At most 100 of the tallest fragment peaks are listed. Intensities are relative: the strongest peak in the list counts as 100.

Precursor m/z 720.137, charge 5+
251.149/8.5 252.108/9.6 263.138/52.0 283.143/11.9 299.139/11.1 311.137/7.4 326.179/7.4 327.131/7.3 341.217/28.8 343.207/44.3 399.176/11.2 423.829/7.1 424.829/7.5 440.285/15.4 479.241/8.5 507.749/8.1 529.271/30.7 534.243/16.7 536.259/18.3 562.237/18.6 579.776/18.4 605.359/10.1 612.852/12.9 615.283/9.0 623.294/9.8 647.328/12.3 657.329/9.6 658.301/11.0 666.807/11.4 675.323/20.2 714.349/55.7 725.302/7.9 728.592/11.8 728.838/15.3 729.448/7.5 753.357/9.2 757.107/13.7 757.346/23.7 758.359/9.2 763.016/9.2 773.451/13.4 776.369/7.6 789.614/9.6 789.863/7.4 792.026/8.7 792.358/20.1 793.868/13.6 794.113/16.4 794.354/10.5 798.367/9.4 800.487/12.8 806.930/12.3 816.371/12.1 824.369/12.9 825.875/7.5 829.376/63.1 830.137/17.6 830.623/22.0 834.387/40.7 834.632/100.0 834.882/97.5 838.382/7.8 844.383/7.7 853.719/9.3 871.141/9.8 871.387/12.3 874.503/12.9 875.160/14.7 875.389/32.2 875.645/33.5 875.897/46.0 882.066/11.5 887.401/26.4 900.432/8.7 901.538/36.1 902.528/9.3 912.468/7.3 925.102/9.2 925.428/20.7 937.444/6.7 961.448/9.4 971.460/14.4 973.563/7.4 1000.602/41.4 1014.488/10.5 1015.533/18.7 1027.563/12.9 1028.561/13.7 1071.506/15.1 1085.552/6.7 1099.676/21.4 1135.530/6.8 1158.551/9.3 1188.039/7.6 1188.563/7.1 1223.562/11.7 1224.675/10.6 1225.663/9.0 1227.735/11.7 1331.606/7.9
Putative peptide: VYYFNHITNASQWERPSGNSSSGGKN(deam)GQGEPAR (confidence 99%)
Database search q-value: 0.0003 | Precursor neutral mass: 3595.649 Da
Fragment ions: 263.14 b2 | 326.18 y3-NH3 | 343.21 y3 | 399.18 internal-FNH | 479.24 y9 2+ | 507.75 y10 2+ | 529.27 y5 | 536.26 y11 2+ | 562.24 internal-YFNH | 579.78 y12 2+ | 623.29 y13 2+ | 657.33 y6 | 658.30 y20 3+ | 666.81 y14 2+ | 714.35 y7 | 763.02 y22 3+ | 792.03 y23 3+ | 792.36 y23 3+ isotope | 824.37 b6 | 829.38 y8 | 844.38 y18 2+ | 853.72 y25 3+ | 887.40 y26 3+ | 925.10 y27 3+ | 925.43 y27 3+ isotope | 937.44 b7 | 1014.49 y10 | 1071.51 y11 | 1158.55 y12

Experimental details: The study covers Macaca mulatta and Rattus norvegicus. Recorded for this sample: material: dorsolateral prefrontal cortex; time: 25.3 years of age; age group: aged; extract: heat-stable fraction, total lysate (unenriched). Protease used: trypsin. Which instrument? Q Exactive.